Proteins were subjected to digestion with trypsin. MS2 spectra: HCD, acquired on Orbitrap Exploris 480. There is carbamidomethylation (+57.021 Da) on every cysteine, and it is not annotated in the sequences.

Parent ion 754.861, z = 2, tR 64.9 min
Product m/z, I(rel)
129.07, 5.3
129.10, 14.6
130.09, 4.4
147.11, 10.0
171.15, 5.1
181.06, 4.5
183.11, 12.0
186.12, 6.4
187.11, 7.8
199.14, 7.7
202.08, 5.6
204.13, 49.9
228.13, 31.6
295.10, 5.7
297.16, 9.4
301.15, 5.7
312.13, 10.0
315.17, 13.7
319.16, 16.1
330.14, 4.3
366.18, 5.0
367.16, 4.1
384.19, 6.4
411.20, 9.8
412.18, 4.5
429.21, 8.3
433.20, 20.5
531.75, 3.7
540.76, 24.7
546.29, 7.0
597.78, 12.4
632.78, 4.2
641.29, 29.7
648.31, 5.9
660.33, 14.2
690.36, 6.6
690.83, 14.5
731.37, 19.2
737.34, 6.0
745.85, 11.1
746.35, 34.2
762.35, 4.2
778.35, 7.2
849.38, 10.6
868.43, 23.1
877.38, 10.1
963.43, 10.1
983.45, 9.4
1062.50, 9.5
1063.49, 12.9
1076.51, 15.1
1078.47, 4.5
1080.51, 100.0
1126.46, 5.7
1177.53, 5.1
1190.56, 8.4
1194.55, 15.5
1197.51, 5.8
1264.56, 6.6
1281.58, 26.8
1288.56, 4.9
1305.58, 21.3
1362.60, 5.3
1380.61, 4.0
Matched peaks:
ion	m/z
b2	129.07
y1-H2O	129.10
y1-NH3	130.09
y1	147.11
y2-H2O	186.12
y2-NH3	187.11
internal SN	202.08
y2	204.13
b3	228.13
b4-H2O	297.16
y3-H2O	301.15
b4	315.17
y3	319.16
b5-H2O	411.20
b5-NH3	412.18
b5	429.21
y4	433.20
y10-H2O^2+	531.75
y10^2+	540.76
y5	546.29
y11^2+	597.78
y12-NH3^2+	632.78
b7	641.29
internal PDHANI	648.31
y6	660.33
y13^2+	690.83
y7	731.37
precursor-H2O^2+	745.85
precursor-NH3^2+	746.35
b8	778.35
b9	849.38
y8	868.43
b10	963.43
y9	983.45
y10-H2O	1062.50
y10-NH3	1063.49
b11	1076.51
y10	1080.51
y11-NH3	1177.53
b12	1190.56
y11	1194.55
y12-NH3	1264.56
y12	1281.58
b13-NH3	1288.56
b13	1305.58
b14	1362.60
First choice: GAVSNPDHANINDGK
Match probability: 99%
PTMs: none
Chemical formula: C61H97N21O24
Theoretical neutral mass: 1507.7015 Da
Share of listed intensity explained: 86%
Bonds covered: 13 of 14
Peptide ends: one end was not made by the enzyme
Order taken from the database: G1-A2